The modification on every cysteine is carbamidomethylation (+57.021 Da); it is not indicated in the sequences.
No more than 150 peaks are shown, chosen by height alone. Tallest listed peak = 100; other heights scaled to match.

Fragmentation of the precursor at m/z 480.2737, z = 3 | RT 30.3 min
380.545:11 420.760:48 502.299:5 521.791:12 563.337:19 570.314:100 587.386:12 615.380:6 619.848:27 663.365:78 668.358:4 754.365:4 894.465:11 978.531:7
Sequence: ISVPSDLRPVEAR
Confidence in the match: very likely
Could also be: nothing close
Precursor error: +3.7 ppm
Share of listed intensity explained: 80%
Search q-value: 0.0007
Order not fixed by the main ion series: S5-D6, L7-R13
What each peak is:
420.760,y7^2
521.791,y9^2
570.314,y10^2
380.545,y10^3
619.848,y11^2
663.365,y12^2

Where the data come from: Organism of origin: Arabidopsis thaliana. Recorded for this sample: strain: Col-0; time: 2.5 weeks growth; medium: soil, 16 hour photoperiod. The digest was prepared with trypsin. The data come from Q Exactive.